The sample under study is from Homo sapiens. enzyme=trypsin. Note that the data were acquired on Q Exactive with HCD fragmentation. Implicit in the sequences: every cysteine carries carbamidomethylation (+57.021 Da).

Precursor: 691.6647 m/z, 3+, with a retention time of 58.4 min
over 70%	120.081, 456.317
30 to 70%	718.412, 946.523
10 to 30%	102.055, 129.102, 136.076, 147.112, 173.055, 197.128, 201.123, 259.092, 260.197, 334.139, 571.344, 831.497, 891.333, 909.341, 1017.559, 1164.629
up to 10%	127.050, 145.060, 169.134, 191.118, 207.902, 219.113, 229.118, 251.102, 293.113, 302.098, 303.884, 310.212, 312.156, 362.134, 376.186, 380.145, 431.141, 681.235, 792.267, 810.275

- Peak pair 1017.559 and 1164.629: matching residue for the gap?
  Gap 147.070: phenylalanine (F), residue mass 147.068.

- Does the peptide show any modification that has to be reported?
  Modifications to report: none.

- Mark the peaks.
  * 147.11 = y1 +K
* 260.20 = y2 +I
* 456.32 = y4 +PV
* 571.34 = y5 +D
* 718.41 = y6 +F
* 831.50 = y7 +L
* 946.52 = y8 +D
* 1017.56 = y9 +A
* 1164.63 = y10 +F
* 173.06 = b2 +GD
* 302.10 = b3 +E
* 431.14 = b4 +E
* 681.24 = b6 +SY
* 810.28 = b7 +E
* 909.34 = b8 +V
* 129.10 = y1-H2O
* 792.27 = b7-H2O
* 891.33 = b8-H2O
* 145.06 = a2
* 169.13 = internal PV-CO
* 191.12 = internal FA-CO
* 197.13 = internal PV
* 201.12 = internal EV-CO
* 219.11 = internal FA
* 229.12 = internal EV
* 251.10 = internal SY
* 259.09 = internal EE
* 293.11 = internal YE
* 310.21 = internal PVI
* 312.16 = internal DPV
* 334.14 = internal FAD
* 362.13 = internal ESY-H2O
* 376.19 = internal EVF
* 380.15 = internal ESY
* 102.06 = immonium E
* 120.08 = immonium F
* 136.08 = immonium Y

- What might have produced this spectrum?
  GDEESYEVFADLFDPVIK
ID confidence: very strong, 99%

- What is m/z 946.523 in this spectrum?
  m/z 946.523 is assigned as y8, that is, the last 8 residues (DLFDPVIK), charge 1+.